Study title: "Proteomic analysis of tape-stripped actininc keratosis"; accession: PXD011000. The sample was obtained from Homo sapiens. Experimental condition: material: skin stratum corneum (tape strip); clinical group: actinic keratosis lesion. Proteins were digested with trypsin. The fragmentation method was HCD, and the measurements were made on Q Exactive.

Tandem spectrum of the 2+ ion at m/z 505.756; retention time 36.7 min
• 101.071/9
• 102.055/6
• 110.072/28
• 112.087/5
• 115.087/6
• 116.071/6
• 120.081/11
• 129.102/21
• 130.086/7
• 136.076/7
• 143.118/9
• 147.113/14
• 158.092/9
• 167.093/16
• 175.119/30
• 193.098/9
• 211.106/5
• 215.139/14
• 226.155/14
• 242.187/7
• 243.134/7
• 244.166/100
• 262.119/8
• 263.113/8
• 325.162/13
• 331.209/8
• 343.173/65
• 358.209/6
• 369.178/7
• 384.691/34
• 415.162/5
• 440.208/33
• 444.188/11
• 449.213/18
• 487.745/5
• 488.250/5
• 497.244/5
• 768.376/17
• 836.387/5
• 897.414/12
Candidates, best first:
1. IENH[+57.0215]EGVR, 0.50
2. IENHE[+57.0215]GVR, 0.10
Too few site-determining ions to place the modification firmly.
Precursor neutral mass: 1009.497 Da
Ion assignments (top candidate): immonium E = 102.055, immonium H = 110.072, immonium R-NH3 = 112.087, y1-NH3 = 158.092, y1 = 175.119, a2 = 215.139, b2 = 243.134, y3 = 331.209, y6++ = 384.691, y7-H2O++ = 440.208, y7++ = 449.213, parent-NH3++ = 497.244, y6 = 768.376, b7 = 836.387, y7 = 897.414